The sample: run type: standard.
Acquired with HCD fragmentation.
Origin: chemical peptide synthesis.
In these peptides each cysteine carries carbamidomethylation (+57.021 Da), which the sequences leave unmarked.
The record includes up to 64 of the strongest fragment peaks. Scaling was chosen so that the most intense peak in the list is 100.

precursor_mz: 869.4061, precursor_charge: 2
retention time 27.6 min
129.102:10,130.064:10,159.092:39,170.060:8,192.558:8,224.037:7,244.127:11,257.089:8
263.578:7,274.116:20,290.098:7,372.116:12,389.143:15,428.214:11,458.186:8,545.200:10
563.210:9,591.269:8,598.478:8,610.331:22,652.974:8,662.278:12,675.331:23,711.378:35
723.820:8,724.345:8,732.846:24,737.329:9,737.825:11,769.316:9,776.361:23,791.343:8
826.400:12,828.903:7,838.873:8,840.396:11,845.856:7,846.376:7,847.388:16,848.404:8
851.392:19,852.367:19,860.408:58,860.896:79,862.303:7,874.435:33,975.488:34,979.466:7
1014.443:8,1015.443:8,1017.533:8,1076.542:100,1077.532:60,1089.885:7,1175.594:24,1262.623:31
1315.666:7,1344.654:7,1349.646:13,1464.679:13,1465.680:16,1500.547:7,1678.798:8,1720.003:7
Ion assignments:
- y5, 610.331
- y6, 711.378
- y7, 874.435
- y8, 975.488
- y9, 1076.542
- y10, 1175.594
- y11, 1262.623
- y12, 1349.646
- y12^2, 675.331
- y13, 1464.679
- y13^2, 732.846
- y14^2, 776.361
- b2, 274.116
- b3, 389.143
- b5, 563.210
- b6, 662.278
- y1-18, 129.102
- y13-17^2, 724.345
- b5-18, 545.200
- b8-18, 846.376
- prec-18^2, 860.408
- prec-17^2, 860.896
- int(SDS), 290.098
- W immonium, 159.092
- y13 isotope, 1465.680
First choice: WSDSSVTTYTGSYRK
Posterior probability: 0.99
Modifications: none; Chemical formula: C76H112N20O27; Intensity explained: 62%; Order not fixed by the main ion series: G11-K15